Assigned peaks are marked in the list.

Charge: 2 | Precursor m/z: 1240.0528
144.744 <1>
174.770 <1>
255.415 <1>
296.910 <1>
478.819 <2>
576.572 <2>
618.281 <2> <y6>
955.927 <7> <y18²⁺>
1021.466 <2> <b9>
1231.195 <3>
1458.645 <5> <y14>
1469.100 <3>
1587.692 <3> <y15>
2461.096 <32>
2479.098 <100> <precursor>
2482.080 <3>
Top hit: EENPVHSVEPSIQENGDEAGEGR 60%
Measured neutral mass: 2478.091 Da

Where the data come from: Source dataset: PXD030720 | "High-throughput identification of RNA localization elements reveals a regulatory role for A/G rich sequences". This sample is of Mus musculus origin. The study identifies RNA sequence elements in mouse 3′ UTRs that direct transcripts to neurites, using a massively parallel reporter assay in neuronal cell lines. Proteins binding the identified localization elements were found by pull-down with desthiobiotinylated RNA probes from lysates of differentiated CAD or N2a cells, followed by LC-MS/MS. The protease here was trypsin. Recorded on Q Exactive HF. Where isotope peaks gave a fragment's charge, it was converted to its singly charged m/z.